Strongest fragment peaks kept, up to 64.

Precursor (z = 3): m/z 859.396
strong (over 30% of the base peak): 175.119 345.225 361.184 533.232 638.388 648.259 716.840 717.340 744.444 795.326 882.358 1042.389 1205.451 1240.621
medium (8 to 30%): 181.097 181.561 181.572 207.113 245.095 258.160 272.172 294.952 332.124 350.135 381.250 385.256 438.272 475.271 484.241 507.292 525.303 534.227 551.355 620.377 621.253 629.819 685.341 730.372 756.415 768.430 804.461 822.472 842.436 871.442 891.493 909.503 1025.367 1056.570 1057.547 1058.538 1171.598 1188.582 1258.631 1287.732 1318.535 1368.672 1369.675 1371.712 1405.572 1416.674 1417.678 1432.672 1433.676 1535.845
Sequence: (ac)-LPKGLSPSSFDSLYC(cam)SFDGDADR
Certainty: very high
Molecular formula: C112H166N28O40S
Calculated mass: 2575.1537 Da
Share of listed intensity explained: 59%
Protein: Phosphoacetylglucosamine mutase (PCM1, P38628)
Protein's organism: Saccharomyces cerevisiae
Order not shown by the fragments: L1-K3, P7-S8, G19-D20, A21-D22
Explained peaks: y1 (175.119); y3 (361.184); y3++ (181.097); y5 (533.232); y6 (648.259); y7 (795.326); y8 (882.358); y9 (1042.389); y10 (1205.451); y11 (1318.535); y12 (1405.572); b3 (381.250); b4 (438.272); b5 (551.355); b6 (638.388); b8 (822.472); b9 (909.503); b10 (1056.570); b11 (1171.598); b12 (1258.631); b12++ (629.819); b13 (1371.712); y9-NH3 (1025.367); b6-H2O (620.377); b8-H2O (804.461); b9-H2O (891.493); b12-H2O (1240.621); internal SFD-H2O (332.124); internal SFD (350.135); internal PSSFDS (621.253)

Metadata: The sample analysed here came from Saccharomyces cerevisiae. Experimental condition: material: cells; medium: medium lacking leucine and uracil. The protease used was trypsin. Mass spectrometer Orbitrap Eclipse, fragmentation HCD.